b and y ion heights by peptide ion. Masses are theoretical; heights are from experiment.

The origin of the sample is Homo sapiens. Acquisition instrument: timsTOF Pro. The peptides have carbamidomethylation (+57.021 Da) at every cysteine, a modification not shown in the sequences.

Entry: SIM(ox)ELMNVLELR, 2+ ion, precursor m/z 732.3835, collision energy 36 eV
```
(288.203, 146) y2
(348.159, 228) b3
(417.246, 485) y3
(477.201, 644) b4
(530.330, 557) y4
(590.285, 482) b5
(629.398, 202) y5
(721.326, 117) b6
(743.441, 823) y6
(835.369, 72) b7
(874.482, 999) y7
(934.437, 218) b8
(987.566, 465) y8
(1047.521, 78) b9
(1116.608, 540) y9
(1263.644, 72) y10
```

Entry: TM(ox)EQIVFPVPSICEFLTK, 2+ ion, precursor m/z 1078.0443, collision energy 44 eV
```
(248.160, 674) y2
(361.245, 487) y3
(378.133, 260) b3
(506.192, 950) b4
(508.313, 187) y4
(619.276, 333) b5
(718.344, 999) b6
(865.412, 187) b7
(1061.534, 382) b9
(1094.555, 779) y9
(1193.623, 650) y10
(1290.676, 317) y11
(1437.745, 349) y12
(1536.813, 187) y13
(1649.897, 309) y14
```

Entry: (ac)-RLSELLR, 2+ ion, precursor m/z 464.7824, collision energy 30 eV
```
(288.203, 218) y2
(399.235, 286) b3
(401.287, 273) y3
(528.278, 999) b4
(530.330, 410) y4
(617.362, 747) y5
(641.362, 598) b5
(730.446, 367) y6
(754.446, 333) b6
```

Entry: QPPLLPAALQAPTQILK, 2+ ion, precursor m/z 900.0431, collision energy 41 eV
```
(260.197, 217) y2
(323.171, 127) b3
(373.281, 306) y3
(436.255, 363) b4
(501.340, 57) y4
(549.340, 547) b5
(646.392, 165) b6
(699.440, 683) y6
(770.477, 999) y7
(788.466, 146) b8
(898.536, 231) y8
(901.551, 565) b9
(1011.620, 311) y9
(1029.609, 104) b10
(1082.657, 231) y10
(1100.646, 47) b11
(1153.694, 151) y11
(1250.747, 895) y12
(1363.831, 52) y13
(1476.915, 113) y14
(1573.968, 52) y15
(1652.973, 47) b16
```

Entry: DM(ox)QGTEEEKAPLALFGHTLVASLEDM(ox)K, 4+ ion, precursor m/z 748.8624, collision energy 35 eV
```
(263.070, 759) b2
(294.148, 434) y2
(391.128, 612) b3
(409.175, 527) y3
(448.150, 333) b4
(532.714, 999) b9²⁺
(538.218, 217) y4
(549.197, 426) b5
(561.789, 263) y10²⁺
(568.232, 751) b10²⁺
(630.319, 248) y11²⁺
(651.302, 395) y5
(658.829, 349) y12²⁺
(673.301, 883) b12²⁺
(678.240, 488) b6
(732.364, 426) y13²⁺
(738.334, 519) y6
(788.906, 232) y14²⁺
(807.283, 248) b7
(809.371, 457) y7
(824.424, 604) y15²⁺
(880.966, 333) y16²⁺
(908.439, 728) y8
(929.493, 410) y17²⁺
(936.325, 349) b8
(965.011, 372) y18²⁺
(1021.523, 372) y9
(1093.580, 441) y20²⁺
(1122.571, 194) y10
(1135.457, 201) b10
(1232.510, 178) b11
(1301.657, 248) y24²⁺
(1416.631, 85) b13
(1463.720, 318) y13
```

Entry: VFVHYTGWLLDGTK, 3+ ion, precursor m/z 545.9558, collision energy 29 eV
```
(247.144, 120) b2
(248.160, 133) y2
(267.150, 264) y5²⁺
(305.182, 444) y3
(420.209, 346) y4
(483.271, 457) b4
(495.745, 122) b8²⁺
(533.293, 999) y5
(645.828, 231) y11²⁺
(646.335, 231) b5
(646.377, 272) y6
(695.362, 188) y12²⁺
(747.382, 125) b6
(768.896, 150) y13²⁺
(804.404, 373) b7
(832.456, 139) y7
(889.478, 128) y8
(990.483, 332) b8
(990.525, 231) y9
(1103.567, 84) b9
(1153.589, 98) y10
```

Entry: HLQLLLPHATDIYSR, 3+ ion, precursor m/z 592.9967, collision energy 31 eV
```
(251.150, 622) b2
(327.166, 768) y5²⁺
(379.209, 177) b3
(425.214, 484) y3
(476.790, 446) b8²⁺
(492.293, 784) b4
(512.309, 745) b9²⁺
(530.265, 768) y9²⁺
(538.298, 438) y4
(605.377, 484) b5
(620.346, 999) b11²⁺
(643.349, 461) y11²⁺
(653.325, 461) y5
(718.461, 369) b6
(754.373, 392) y6
(763.920, 622) y13²⁺
(820.462, 346) y14²⁺
(825.410, 469) y7
(962.469, 300) y8
(1059.522, 707) y9
(1172.606, 192) y10
```

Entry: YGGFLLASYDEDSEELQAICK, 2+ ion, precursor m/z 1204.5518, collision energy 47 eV
```
(278.114, 514) b3
(307.143, 625) y2
(420.228, 401) y3
(425.182, 504) b4
(491.265, 868) y4
(538.266, 93) b5
(619.323, 448) y5
(651.350, 401) b6
(722.387, 523) b7
(809.419, 840) b8
(861.450, 999) y7
(972.483, 392) b9
(990.492, 486) y8
(1077.525, 523) y9
(1321.594, 233) y11
(1331.579, 271) b12
(1436.621, 187) y12
(1599.684, 327) y13
```

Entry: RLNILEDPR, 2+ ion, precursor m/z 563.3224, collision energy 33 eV
```
(270.192, 143) b2
(272.172, 999) y2
(384.235, 213) b3
(497.319, 67) b4
(610.404, 207) b5
(629.325, 82) y5
(739.446, 289) b6
(854.473, 724) b7
(856.452, 67) y7
```

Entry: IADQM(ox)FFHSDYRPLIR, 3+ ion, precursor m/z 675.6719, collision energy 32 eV
```
(401.287, 92) y3
(409.256, 999) y6²⁺
(428.214, 175) b4
(466.769, 257) y7²⁺
(498.340, 208) y4
(510.285, 244) y8²⁺
(547.242, 28) b9²⁺
(575.249, 28) b5
(578.815, 311) y9²⁺
(652.349, 149) y10²⁺
(654.441, 64) y5
(725.883, 380) y11²⁺
(764.338, 33) b12²⁺
(799.401, 380) y12²⁺
(817.504, 80) y6
(863.430, 231) y13²⁺
(869.386, 134) b7
(869.406, 185) b14²⁺
(920.944, 146) y14²⁺
(925.948, 108) b15²⁺
(956.462, 157) y15²⁺
(1006.445, 82) b8
(1208.504, 128) b10
```

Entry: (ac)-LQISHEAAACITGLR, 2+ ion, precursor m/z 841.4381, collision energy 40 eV
```
(284.160, 712) b2
(397.245, 627) b3
(446.272, 563) y4
(484.277, 542) b4
(559.356, 861) y5
(719.387, 723) y6
(750.378, 999) b6
(790.424, 425) y7
(821.415, 106) b7
(861.461, 531) y8
(932.498, 776) y9
(1061.541, 712) y10
(1198.600, 542) y11
(1285.632, 627) y12
(1398.716, 287) y13
```

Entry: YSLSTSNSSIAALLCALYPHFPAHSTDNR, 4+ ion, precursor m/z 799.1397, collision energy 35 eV
```
(251.103, 393) b2
(289.162, 239) y2
(364.187, 181) b3
(365.167, 119) y6²⁺
(404.189, 177) y3
(451.219, 181) b4
(505.237, 371) y4
(522.747, 221) y9²⁺
(552.266, 199) b5
(591.276, 279) y10²⁺
(592.269, 141) y5
(639.298, 318) b6
(639.802, 999) y11²⁺
(721.334, 287) y12²⁺
(729.327, 234) y6
(753.341, 190) b7
(777.876, 252) y13²⁺
(800.365, 300) y7
(813.395, 292) y14²⁺
(840.373, 102) b8
(893.410, 438) y15²⁺
(897.417, 230) y8
(927.405, 265) b9
(949.952, 402) y16²⁺
(1006.494, 566) y17²⁺
(1040.490, 186) b10
(1042.013, 252) y18²⁺
(1044.486, 225) y9
(1075.533, 310) b20²⁺
(1077.531, 442) y19²⁺
(1111.527, 199) b11
(1134.073, 367) y20²⁺
(1177.589, 190) y21²⁺
(1182.564, 119) b12
(1221.105, 230) y22²⁺
(1278.597, 243) y11
(1295.648, 146) b13
(1301.642, 159) b24²⁺
(1321.643, 53) y24²⁺
(1372.167, 248) y25²⁺
(1415.682, 256) y26²⁺
(1554.745, 44) y13
```

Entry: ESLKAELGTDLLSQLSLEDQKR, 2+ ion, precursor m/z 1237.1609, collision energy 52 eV
```
(431.272, 673) y3
(458.261, 772) b4
(529.298, 722) b5
(546.299, 999) y4
(658.341, 99) b6
(675.342, 445) y5
(771.425, 485) b7
(828.446, 583) b8
(875.458, 326) y7
(988.542, 772) y8
(1044.521, 514) b10
(1157.605, 297) b11
(1357.721, 287) b13
```